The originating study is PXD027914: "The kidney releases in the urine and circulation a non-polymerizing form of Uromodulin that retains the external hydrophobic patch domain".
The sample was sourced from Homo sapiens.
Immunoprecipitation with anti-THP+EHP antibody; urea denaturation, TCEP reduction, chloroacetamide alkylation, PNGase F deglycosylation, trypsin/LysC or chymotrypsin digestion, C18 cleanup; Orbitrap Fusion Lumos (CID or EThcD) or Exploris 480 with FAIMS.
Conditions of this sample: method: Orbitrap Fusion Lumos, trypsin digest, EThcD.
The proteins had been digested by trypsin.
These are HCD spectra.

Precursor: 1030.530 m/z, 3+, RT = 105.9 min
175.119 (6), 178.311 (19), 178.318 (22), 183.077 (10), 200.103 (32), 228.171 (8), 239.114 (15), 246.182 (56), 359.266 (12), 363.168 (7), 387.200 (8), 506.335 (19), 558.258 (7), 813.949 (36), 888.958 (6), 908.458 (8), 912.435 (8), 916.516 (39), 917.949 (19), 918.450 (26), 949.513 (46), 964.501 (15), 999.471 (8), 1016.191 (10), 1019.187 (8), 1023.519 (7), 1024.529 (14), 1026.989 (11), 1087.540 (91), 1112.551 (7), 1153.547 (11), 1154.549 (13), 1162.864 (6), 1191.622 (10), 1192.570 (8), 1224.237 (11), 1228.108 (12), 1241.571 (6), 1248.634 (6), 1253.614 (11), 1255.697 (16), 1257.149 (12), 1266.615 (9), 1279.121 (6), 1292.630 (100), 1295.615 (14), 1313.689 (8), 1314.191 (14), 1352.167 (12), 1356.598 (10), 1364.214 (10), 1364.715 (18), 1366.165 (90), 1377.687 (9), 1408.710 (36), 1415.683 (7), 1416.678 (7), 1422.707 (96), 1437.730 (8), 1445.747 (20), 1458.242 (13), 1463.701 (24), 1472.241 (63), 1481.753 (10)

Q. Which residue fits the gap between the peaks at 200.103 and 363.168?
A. The gap equals 163.065 and corresponds to tyrosine (Y), which has a residue mass of 163.063.

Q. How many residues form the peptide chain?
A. Its length is 27 residues.

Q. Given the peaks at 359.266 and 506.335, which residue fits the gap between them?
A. Measured gap 147.069 versus residue mass 147.068: a match to phenylalanine (F).

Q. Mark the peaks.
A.
246.182 y2 +VK
359.266 y3 +I
506.335 y4 +F
916.516 y8
1255.697 y11 +PLE
813.949 y14²⁺ +TNR
949.513 y16²⁺ +RD
1191.622 y21²⁺
1257.149 y22²⁺ +M
1313.689 y23²⁺ +L
1364.214 y24²⁺ +T
1445.747 y25²⁺ +Y
200.103 b2 +AQ
363.168 b3 +Y
1192.570 b11
1463.701 b13 +RD
917.949 b16²⁺ +TNR
1087.540 b19²⁺ +PLE
1228.108 b22²⁺ +PPS
1292.630 b23²⁺ +E
1366.165 b24²⁺ +F
1422.707 b25²⁺ +I
1472.241 b26²⁺ +V
228.171 y2-H2O
1248.634 y22-NH3²⁺
183.077 b2-NH3
1024.529 parent-H2O³⁺
558.258 int. PPSEF
918.450 b16²⁺ isotope
1314.191 y23²⁺ isotope
1364.715 y24²⁺ isotope

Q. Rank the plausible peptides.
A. AQYTLMAQAVDRDTNRPLEPPSEFIVK
Conf.: 99%
Also possible: n/a

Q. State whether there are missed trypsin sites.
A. Total missed: 1 (after R12).

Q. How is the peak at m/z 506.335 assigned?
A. Assignment for m/z 506.335: y4, i.e. the last 4 residues (FIVK), charge 1+.